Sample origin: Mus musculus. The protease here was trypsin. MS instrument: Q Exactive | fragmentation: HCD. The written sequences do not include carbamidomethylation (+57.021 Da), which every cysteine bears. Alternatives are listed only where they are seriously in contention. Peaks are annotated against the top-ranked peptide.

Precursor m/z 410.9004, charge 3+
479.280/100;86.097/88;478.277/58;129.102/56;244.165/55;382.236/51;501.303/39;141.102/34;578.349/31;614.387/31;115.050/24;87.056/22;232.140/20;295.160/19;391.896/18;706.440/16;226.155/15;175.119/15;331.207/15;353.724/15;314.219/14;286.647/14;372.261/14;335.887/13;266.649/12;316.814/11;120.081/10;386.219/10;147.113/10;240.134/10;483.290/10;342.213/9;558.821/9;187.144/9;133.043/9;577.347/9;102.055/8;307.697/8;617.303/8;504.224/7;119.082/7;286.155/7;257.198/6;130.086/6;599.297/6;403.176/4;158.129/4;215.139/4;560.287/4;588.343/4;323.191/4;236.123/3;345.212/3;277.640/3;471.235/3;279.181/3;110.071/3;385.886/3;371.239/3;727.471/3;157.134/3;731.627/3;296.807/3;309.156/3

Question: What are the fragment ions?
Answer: 86.097 (immonium L/I); 102.055 (immonium E); 129.102 (y1-H2O+); 130.086 (y1-NH3+); 133.043 (a1+); 147.113 (y1+); 226.155 (y2-H2O+); 244.165 (y2+); 307.697 (y5++); 309.156 (b4++); 372.261 (y3+); 403.176 (b2+); 483.290 (y4-H2O+); 501.303 (y4+); 504.224 (b3+); 599.297 (b4-H2O+); 614.387 (y5+); 617.303 (b4+); 727.471 (y6+)

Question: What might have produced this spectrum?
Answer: CK[GG]TLLEKPK [very strong]

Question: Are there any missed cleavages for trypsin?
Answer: Zero.

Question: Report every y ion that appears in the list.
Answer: y1, y2, y3, y4, y5 and y6.